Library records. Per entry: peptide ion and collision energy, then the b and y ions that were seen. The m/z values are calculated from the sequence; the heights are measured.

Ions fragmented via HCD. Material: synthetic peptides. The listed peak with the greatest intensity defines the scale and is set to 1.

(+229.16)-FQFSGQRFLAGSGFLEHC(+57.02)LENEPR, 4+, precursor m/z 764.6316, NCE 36
175.119 0.21 y1
272.172 1.00 y2
377.239 0.08 b1
401.214 0.04 y3
505.297 0.08 b2
515.257 0.18 y4
527.740 0.37 y8(2+)
540.793 0.07 b7(2+)
592.262 0.04 y9(2+)
614.327 0.03 b8(2+)
644.300 0.20 y5
652.366 0.06 b3
670.869 0.08 b9(2+)
706.388 0.09 b10(2+)
713.704 0.19 b17(3+)
734.899 0.11 b11(2+)
739.398 0.06 b4
757.384 0.50 y6
767.047 0.07 b18(3+)
778.415 0.11 b12(2+)
796.419 0.06 b5
804.742 0.04 b19(3+)
806.925 0.60 b13(2+)
847.756 0.09 b20(3+)
880.460 0.76 b14(2+)
885.771 0.07 b21(3+)
917.415 0.80 y7
924.478 0.05 b6
928.785 0.11 b22(3+)
937.002 0.38 b15(2+)
1001.523 0.95 b16(2+)
1054.474 0.35 y8
1070.052 0.15 b17(2+)
1183.516 0.16 y9

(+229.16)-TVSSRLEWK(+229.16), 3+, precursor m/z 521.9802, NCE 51
331.218 1.00 b1
376.276 0.95 y1
380.729 0.15 b5(2+)
430.286 0.74 b2
501.793 0.07 b7(2+)
517.318 0.63 b3
562.355 0.60 y2
604.350 0.30 b4
691.398 0.29 y3
804.482 0.17 y4

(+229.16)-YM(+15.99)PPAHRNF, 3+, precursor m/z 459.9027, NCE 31
166.086 0.07 y1
287.148 0.09 y4(2+)
371.193 0.07 y6(2+)
393.234 0.97 b1
419.720 0.15 y7(2+)
436.230 0.13 y3
540.269 0.92 b2
573.289 0.51 y4
644.326 0.52 y5
741.379 1.00 y6
805.412 0.07 b5
838.432 0.30 y7

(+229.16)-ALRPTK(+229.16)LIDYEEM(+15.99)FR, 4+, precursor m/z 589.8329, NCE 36
175.119 0.24 y1
235.115 0.02 y3(2+)
285.700 0.17 b3(2+)
301.207 0.05 b1
322.187 0.06 y2
375.922 0.03 b6(3+)
413.616 0.03 b7(3+)
414.291 0.06 b2
451.311 0.05 b8(3+)
469.223 0.01 y3
489.653 1.00 b9(3+)
544.008 0.07 b10(3+)
587.022 0.24 b11(3+)
598.265 0.03 y4
619.921 0.02 b7(2+)
630.036 0.28 b12(3+)
679.048 0.03 b13(3+)
728.071 0.02 b14(3+)
880.030 0.01 b11(2+)
890.371 0.05 y6
944.551 0.03 b12(2+)
1005.398 0.02 y7

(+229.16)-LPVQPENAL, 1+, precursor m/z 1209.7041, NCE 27
343.254 0.31 b1
440.307 0.02 b2
539.375 0.20 b3
543.277 0.35 y5
667.434 1.00 b4
671.336 0.07 y6
764.487 0.02 b5
867.457 0.61 y8
893.529 0.12 b6
1007.572 0.12 b7
1078.609 0.18 b8

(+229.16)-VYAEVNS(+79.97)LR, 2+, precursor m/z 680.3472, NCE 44
175.119 1.00 y1
288.203 0.42 y2
329.239 0.77 b1
492.302 0.51 b2
563.339 0.47 b3
692.382 0.85 b4
791.450 0.13 b5
905.493 0.06 b6

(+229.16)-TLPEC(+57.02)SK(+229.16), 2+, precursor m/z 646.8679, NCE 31
331.218 0.32 b1
376.276 0.10 y1
425.221 0.05 y5(2+)
444.302 0.61 b2
463.308 0.02 y2
481.763 0.06 y6(2+)
623.338 0.13 y3
670.397 0.08 b4
752.381 0.02 y4
830.428 0.02 b5
849.434 1.00 y5
917.460 0.02 b6
962.518 0.20 y6

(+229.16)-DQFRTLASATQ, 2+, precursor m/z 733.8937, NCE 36
147.076 1.00 y1
248.124 0.94 y2
345.197 0.94 b1
439.240 0.18 b5(2+)
473.256 0.24 b2
495.782 0.24 b6(2+)
531.301 0.35 b7(2+)
574.817 0.76 b8(2+)
610.335 0.82 b9(2+)
620.324 0.18 b3
660.859 0.94 b10(2+)
776.425 0.06 b4
847.463 0.12 y8
990.557 0.06 b6
994.532 0.18 y9
1061.594 0.12 b7
1122.590 0.59 y10
1148.626 0.18 b8
1219.663 0.18 b9
1320.711 0.12 b10

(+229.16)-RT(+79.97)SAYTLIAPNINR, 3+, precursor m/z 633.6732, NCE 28
175.119 0.06 y1
193.639 0.01 b1(2+)
284.146 0.23 b2(2+)
289.162 0.02 y2
307.174 0.22 y5(2+)
327.662 0.07 b3(2+)
342.693 0.08 y6(2+)
363.181 0.23 b4(2+)
402.246 0.01 y3
444.713 0.30 b5(2+)
495.236 0.26 b6(2+)
516.289 0.07 y4
551.778 0.58 b7(2+)
567.285 0.02 b2
608.320 0.62 b8(2+)
613.342 1.00 y5
643.839 0.53 b9(2+)
684.379 0.66 y6
725.354 0.02 b4
749.387 0.02 b11(2+)
797.463 0.37 y7
888.418 0.02 b5
910.547 0.12 y8
1011.595 0.12 y9
1102.550 0.03 b7
1174.658 0.08 y10
1215.634 0.02 b8
1286.671 0.02 b9
1332.727 0.05 y12